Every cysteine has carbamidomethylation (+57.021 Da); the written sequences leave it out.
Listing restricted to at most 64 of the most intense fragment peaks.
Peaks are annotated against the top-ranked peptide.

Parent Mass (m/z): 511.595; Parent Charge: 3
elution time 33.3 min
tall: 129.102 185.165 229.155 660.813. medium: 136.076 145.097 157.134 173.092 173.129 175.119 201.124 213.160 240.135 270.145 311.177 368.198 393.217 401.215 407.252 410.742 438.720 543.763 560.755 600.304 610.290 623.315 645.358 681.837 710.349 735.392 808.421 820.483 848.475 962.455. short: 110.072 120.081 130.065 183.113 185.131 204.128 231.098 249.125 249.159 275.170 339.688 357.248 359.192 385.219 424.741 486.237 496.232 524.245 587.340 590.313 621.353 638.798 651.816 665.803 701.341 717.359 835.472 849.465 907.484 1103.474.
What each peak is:
y1	175.119
a2	185.165
b2	213.160
y6++	438.720
y7++	496.232
y8++	560.755
y9++	610.290
y10++	660.813
y11-H2O++	701.341
y11++	710.349
y8-NH3	1103.474
Proposed sequence: IVTVEDEEWTRR
Confidence: secure
Modifications: none; Theoretical neutral mass: 1531.7631 Da; Intensity explained: 34%; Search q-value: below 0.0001; From protein: 2-methylcitrate dehydratase 2 (prpD, Q0RFS8); Observed mass: 1531.763 Da
Probably mixed in: RLHVDGGLVTEKPL [z=3] - y2 229.155, y3 357.248, b3 407.252, y5 587.340, b7 735.392, b8 848.475

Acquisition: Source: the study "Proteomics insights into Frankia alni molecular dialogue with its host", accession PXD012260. The sample was sourced from Frankia alni ACN14a. Conditions of this sample: strain: ACN14a. The peptides result from digestion with trypsin. Recorded on Q Exactive.